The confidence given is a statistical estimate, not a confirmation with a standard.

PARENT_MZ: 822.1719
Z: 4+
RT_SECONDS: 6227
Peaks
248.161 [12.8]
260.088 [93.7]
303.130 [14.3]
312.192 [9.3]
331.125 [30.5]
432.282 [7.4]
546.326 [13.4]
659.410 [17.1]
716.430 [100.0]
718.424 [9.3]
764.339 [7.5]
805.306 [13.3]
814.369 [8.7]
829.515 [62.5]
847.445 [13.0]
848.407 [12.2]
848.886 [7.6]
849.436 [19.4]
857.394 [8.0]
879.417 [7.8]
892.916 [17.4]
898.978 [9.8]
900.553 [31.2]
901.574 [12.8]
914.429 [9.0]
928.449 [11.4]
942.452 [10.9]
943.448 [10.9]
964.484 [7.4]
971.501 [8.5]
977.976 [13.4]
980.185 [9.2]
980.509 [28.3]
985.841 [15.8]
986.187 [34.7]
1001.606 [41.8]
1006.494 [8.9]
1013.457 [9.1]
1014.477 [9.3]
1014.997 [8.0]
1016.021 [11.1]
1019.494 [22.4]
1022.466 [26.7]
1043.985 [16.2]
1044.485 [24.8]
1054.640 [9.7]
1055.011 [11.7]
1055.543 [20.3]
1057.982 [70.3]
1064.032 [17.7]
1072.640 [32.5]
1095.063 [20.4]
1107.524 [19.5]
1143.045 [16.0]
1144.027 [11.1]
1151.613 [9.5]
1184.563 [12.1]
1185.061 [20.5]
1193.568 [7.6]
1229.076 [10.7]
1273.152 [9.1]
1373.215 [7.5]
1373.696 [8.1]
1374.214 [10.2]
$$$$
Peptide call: not identified
Neutral mass: 3284.658 Da

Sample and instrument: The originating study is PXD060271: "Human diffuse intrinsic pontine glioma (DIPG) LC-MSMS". Source organism: Homo sapiens. Conditions of this sample: material: cells; extract: anti-Flag immunoprecipitation. Protein cleavage by trypsin. Instrument used: Q Exactive HF. Fragmentation used: HCD.